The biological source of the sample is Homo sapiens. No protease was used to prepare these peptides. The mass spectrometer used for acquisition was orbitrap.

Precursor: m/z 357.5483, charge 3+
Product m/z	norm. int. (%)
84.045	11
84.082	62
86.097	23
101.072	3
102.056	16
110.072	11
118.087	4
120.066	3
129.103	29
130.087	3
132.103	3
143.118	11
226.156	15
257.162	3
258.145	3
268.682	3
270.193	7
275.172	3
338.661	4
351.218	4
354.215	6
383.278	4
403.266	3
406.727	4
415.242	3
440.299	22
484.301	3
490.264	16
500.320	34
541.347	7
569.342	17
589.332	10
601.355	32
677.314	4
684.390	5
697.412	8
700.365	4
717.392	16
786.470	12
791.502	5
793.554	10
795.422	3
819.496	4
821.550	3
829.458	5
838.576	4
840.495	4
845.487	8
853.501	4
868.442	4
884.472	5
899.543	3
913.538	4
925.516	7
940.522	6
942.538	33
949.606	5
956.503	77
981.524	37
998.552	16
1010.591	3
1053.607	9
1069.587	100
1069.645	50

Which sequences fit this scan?
KPKQVSRDL
Match confidence: firm

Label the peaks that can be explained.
[(84.082, "immonium K-NH3"), (942.538, "y8"), (86.097, "immonium L/I"), (717.392, "y6"), (490.264, "y4"), (226.156, "b2"), (84.045, "immonium Q-NH3"), (589.332, "y5"), (845.487, "y7"), (925.516, "y8-NH3"), (700.365, "y6-NH3"), (132.103, "y1"), (101.072, "immonium Q")]
Probable second peptide in the scan: RILGEPKQK, 3+, precursor 356.89. Ions: b2 270.193, y2 275.172, b3 383.278, y3 403.266, b4 440.299, y4 500.320, b5 569.342